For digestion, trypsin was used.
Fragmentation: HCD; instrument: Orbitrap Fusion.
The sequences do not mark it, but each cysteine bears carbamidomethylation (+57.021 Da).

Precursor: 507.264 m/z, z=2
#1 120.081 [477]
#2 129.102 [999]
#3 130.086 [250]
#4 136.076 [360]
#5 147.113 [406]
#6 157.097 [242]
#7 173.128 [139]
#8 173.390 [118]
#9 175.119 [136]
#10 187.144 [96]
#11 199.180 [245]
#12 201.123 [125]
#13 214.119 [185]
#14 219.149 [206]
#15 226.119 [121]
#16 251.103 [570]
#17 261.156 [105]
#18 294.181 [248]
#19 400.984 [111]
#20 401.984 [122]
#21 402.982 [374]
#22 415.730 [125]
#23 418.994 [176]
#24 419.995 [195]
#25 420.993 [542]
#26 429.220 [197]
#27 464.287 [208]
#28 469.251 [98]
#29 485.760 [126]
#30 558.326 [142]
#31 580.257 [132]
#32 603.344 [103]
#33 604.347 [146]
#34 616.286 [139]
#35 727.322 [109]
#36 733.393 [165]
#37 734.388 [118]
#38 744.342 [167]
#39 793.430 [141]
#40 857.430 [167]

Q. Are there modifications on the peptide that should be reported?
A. Yes - carbamylation on the N-terminus and oxidation on M4.

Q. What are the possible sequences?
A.
* [+43.0058]-ILQM[+15.9949]HANK - 0.90

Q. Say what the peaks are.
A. 129.102 a1; 130.086 y1-NH3; 147.113 y1; 157.097 b1; 261.156 y2; 429.220 y7++; 469.251 y4; 616.286 y5; 727.322 y6-NH3; 744.342 y6; 793.430 y7-CH4SO; 857.430 y7

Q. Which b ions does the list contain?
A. b1.

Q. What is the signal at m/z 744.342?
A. You are looking at y6 at m/z 744.342, which corresponds to the last 6 residues (QMHANK), charge 1+.

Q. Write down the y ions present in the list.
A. y1, y2, y4, y5, y6 and y7.